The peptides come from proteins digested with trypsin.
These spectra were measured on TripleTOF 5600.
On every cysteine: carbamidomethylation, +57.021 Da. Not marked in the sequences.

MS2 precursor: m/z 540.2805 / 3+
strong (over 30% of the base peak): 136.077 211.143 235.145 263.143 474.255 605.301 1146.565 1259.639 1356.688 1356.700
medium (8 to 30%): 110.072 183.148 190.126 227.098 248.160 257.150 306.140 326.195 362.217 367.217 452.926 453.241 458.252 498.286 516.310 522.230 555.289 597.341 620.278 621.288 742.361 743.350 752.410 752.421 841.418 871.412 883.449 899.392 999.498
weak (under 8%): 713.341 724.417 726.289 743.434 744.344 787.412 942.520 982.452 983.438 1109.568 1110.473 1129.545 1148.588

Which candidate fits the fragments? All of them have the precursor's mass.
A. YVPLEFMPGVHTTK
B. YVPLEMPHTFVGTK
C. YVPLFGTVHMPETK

C, namely YVPLFGTVHMPETK.

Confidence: 99%
Peaks accounted for: y2 +TK = 248.160, y4 +PE = 474.255, y5 +M = 605.301, y6 +H = 742.361, y7 +V = 841.418, y9 +GT = 999.498, y10 +F = 1146.565, y11 +L = 1259.639, y12 +P = 1356.700, b2 +YV = 263.143, y9-NH3 = 982.452, y10-NH3 = 1129.545, a2 = 235.145, int. PL-CO = 183.148, int. PL = 211.143, immonium H = 110.072, immonium Y = 136.077